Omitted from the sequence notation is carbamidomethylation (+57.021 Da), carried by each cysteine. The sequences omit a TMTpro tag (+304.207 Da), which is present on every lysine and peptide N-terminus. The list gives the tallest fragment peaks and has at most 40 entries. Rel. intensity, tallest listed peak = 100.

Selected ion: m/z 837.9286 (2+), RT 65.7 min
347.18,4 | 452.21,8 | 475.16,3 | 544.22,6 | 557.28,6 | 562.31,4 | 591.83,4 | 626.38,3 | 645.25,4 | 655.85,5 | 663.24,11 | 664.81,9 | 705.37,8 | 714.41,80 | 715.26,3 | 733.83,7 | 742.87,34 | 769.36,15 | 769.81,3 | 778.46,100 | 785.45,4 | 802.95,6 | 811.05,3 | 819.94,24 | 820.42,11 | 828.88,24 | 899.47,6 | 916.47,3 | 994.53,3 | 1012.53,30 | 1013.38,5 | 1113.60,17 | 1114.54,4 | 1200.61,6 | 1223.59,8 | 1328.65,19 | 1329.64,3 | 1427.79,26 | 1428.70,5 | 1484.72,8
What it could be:
1) FSSDGTITSQVGAT (99%)
Mods: only the fixed ones
Formula: C65[13C]7H116N16[15N]2O27
Monoisotopic mass: 1673.8433 Da
Precursor mass error: -0.4 ppm
Matched intensity: 39%
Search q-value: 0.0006
Organism: Streptomyces formicae
Precursor neutral mass: 1673.843 Da
Order not fixed by the main ion series: D4-T6, A13-T14
Fragment assignments:
- 347.18: y4
- 475.16: y5
- 562.31: y6
- 663.24: y7
- 1223.59: y13
- 452.21: b1
- 626.38: b3
- 899.47: b6
- 1012.53: b7
- 1113.60: b8
- 1200.61: b9
- 1328.65: b10
- 1427.79: b11
- 1484.72: b12
- 544.22: y6-H2O
- 645.25: y7-H2O
- 916.47: y10-H2O
- 994.53: b7-H2O
- 828.88: parent-H2O++
- 1013.38: b7 isotope
- 1114.54: b8 isotope
- 1329.64: b10 isotope
- 1428.70: b11 isotope

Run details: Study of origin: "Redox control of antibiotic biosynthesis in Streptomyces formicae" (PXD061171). Taxonomy: Streptomyces formicae. The sample: material: whole-cell biomass; medium: SFM agar; time: 5 days growth. Protease used: trypsin. Fragment spectra were generated by CID and measured on Orbitrap Eclipse. Fragment tolerance: 0.5 m/z.